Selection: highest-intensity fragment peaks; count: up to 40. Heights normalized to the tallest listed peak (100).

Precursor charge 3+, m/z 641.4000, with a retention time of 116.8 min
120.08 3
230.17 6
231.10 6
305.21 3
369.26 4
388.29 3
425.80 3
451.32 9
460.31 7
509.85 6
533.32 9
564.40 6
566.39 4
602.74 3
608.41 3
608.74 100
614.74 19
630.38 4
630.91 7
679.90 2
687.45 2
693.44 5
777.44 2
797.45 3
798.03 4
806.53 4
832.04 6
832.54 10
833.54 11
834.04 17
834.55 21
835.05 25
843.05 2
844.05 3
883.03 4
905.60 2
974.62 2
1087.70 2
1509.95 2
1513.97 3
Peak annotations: 451.32: y1; 564.40: y2; 693.44: y3; 806.53: y4; 905.60: y5; 369.26: b1++; 425.80: b2++; 679.90: b6++; 974.62: y6-H3PO4; 1087.70: y7-H3PO4; 460.31: b3-H3PO4++; 509.85: b4-H3PO4++; 566.39: b5-H3PO4++; 630.91: b6-H3PO4++; 687.45: b7-H3PO4++; 608.74: precursor-H3PO4+++; 305.21: intact tag
Leading candidate: (+304.21)-K(+304.21)IS(+79.97)VLEIK(+304.21)
Estimated probability: 99%
Lower-ranked matches: none
Modified residues: a TMTpro tag on the N-terminus, a TMTpro tag on K1, phosphorylation on S3 and a TMTpro tag on K8; Precursor error: -2.8 ppm; Observed mass: 1921.178 Da

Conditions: Recorded for this sample: fraction: 1. Protein digestion was performed with trypsin. The peptide ions were fragmented by HCD.